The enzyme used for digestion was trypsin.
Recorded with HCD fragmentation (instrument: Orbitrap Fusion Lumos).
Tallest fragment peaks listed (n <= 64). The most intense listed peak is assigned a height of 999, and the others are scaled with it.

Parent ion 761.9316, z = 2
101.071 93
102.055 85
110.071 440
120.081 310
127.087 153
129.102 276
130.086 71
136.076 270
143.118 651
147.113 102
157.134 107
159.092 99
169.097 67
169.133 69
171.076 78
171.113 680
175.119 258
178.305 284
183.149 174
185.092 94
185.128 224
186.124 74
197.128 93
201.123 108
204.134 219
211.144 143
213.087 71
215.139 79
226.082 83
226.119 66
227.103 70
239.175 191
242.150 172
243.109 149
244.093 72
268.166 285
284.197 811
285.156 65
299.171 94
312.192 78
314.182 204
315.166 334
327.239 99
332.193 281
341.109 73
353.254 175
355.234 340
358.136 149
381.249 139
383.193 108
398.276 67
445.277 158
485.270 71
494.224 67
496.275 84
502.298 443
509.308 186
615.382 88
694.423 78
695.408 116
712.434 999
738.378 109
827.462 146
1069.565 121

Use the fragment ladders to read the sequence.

Since the precursor at m/z 761.9316 has charge 2+, its neutral mass is 1521.849 Da.

Stepping through the y ions from the C-terminus, beginning from water plus a proton (19.018):
y1 147.113: +128.095 = K
y2 204.134: +57.021 = G
y3 332.193: +128.059 = Q
y4 445.277: +113.084 = L/I
y5 502.298: +57.021 = G
y6 615.382: +113.084 = L/I
y7 712.434: +97.052 = P
y8 827.462: +115.028 = D
y10 1069.565: +242.103 = perhaps N + Q (order unknown)
Whole peptide (MH+) minus the last y ion: 453.29 = an unread stretch

Reading the b ions from the N-terminus, with a proton (1.007) as the start:
b2 171.113: +170.106 = perhaps A + V, or G + L/I (order unknown)
b3 284.197: +113.084 = L/I
b4 355.234: +71.037 = A

The complement of y 1069.565 lies 99.06 from b 355.234: V

Putting the steps together: [170.106 Da]LAV[242.103 Da]DPLGLQGK. This is not a full sequence. Leu and Ile weigh the same, so both are written L.

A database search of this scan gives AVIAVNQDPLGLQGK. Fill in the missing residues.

170.106 = AV (calculated 170.106)
242.103 = NQ (calculated 242.102)
Its calculated mass is 1521.851 Da, and the precursor gives 1521.849.

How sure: 99%
Annotation:
712.434	y7
284.197	b3
171.113	b2
143.118	a2
502.298	y5
355.234	b4
315.166	y3-NH3
268.166	internal PLG
332.193	y3
129.102	y1-H2O
185.128	internal IA
204.134	y2
314.182	y3-H2O
509.308	internal PLGLQ
183.149	internal PL-CO
242.150	internal LQ
445.277	y4
358.136	internal NQD
243.109	internal NQ
827.462	y8
211.144	internal PL
381.249	internal PLGL
1069.565	y10
695.408	y7-NH3
383.193	internal DPLG
157.134	internal IA-CO
147.113	y1
327.239	a4
299.171	internal GLQ
185.092	internal DP-CO
101.071	imm Q
615.382	y6
186.124	y2-H2O
244.093	internal QD
213.087	internal DP
130.086	y1-NH3
485.270	y5-NH3
285.156	internal AVN